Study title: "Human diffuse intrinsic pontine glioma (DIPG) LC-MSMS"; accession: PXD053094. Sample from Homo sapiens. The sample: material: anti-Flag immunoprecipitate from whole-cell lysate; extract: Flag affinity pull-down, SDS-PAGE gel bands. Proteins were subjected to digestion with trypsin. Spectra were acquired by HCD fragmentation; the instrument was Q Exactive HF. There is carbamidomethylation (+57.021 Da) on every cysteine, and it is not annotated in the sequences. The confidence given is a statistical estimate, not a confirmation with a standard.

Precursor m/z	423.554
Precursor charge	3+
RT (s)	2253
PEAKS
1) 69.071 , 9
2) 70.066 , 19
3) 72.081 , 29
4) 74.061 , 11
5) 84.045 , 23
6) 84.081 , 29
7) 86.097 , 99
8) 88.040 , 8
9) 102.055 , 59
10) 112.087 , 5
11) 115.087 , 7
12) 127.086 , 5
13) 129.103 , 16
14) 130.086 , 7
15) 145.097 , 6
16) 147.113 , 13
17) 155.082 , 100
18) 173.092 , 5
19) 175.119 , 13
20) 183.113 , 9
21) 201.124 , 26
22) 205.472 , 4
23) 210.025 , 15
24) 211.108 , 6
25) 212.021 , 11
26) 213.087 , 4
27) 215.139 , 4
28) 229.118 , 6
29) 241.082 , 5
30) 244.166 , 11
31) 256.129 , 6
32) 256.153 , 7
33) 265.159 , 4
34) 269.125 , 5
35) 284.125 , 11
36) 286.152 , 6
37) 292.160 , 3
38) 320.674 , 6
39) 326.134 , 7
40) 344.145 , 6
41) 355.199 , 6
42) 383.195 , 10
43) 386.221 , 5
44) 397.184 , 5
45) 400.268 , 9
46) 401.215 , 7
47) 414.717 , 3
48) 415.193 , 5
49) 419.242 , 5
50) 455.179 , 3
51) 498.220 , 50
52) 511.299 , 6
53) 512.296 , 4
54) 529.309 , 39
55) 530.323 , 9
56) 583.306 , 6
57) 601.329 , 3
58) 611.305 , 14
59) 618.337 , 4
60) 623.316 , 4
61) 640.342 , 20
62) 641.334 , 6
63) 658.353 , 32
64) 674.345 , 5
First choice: SCIHIEPVWK, probability 0.95
Intensity explained: 56%
Protein's organism: Homo sapiens
Order taken from the database: S1-C2, I3-H4, P7-W9
Matched peaks: 147.113 [y1]; 74.061 [y1^2]; 529.309 [y4]; 265.159 [y4^2]; 658.353 [y5]; 386.221 [y6^2]; 511.299 [y8^2]; 498.220 [b4]; 611.305 [b5]; 129.103 [y1-18]; 130.086 [y1-17]; 512.296 [y4-17]; 640.342 [y5-18]; 641.334 [y5-17]; 320.674 [y5-18^2]; 583.306 [a5]; 70.066 [Imm-P]; 72.081 [Imm-V]; 84.045 [Imm-E-18]; 84.081 [Imm-K-17]; 86.097 [Imm-L/I]; 102.055 [Imm-E]